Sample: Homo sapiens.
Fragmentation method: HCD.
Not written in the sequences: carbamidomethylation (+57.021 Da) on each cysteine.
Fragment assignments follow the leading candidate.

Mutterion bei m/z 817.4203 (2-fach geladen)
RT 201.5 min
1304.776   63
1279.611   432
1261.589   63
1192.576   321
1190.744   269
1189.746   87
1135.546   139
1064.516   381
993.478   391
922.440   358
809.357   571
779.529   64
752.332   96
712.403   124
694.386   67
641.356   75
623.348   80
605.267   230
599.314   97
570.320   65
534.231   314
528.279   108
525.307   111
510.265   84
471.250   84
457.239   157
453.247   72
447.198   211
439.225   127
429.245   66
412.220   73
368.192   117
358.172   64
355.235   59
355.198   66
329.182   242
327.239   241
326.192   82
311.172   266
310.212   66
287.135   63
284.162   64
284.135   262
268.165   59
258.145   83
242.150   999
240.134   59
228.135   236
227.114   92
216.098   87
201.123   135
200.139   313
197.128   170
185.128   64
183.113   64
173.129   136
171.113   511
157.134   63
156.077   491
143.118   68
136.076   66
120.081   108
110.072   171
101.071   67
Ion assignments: immonium H (110.072) | immonium F (120.081) | immonium Y (136.076) | a2 (143.118) | y1 (156.077) | AL-CO internal (157.134) | b2 (171.113) | LS-CO internal (173.129) | LS-H2O internal (183.113) | AL internal (185.128) | LS internal (201.123) | SGA internal (216.098) | y2 (227.114) | LSG-H2O internal (240.134) | b3 (242.150) | LSG internal (258.145) | y3 (284.135) | SGAA internal (287.135) | a4 (327.239) | GALS internal (329.182) | b4 (355.235) | y4 (447.198) | y5 (534.231) | b7 (570.320) | y6 (605.267) | b8-H2O (623.348) | b8 (641.356) | b9-H2O (694.386) | b9 (712.403) | y7 (752.332) | y8 (809.357) | y9 (922.440) | y10 (993.478) | y11 (1064.516) | y12 (1135.546) | y13 (1192.576) | y14-H2O (1261.589) | y14 (1279.611)
Suggested sequence: LGALSGAAALGFASYGAH (confident, 99%)
Elemental formula: C74H112N20O22 | Calculated mass: 1632.8260 Da | Mass error: +0.0 ppm | Intensity explained: 72% | Residues the ladder does not order: L1-G2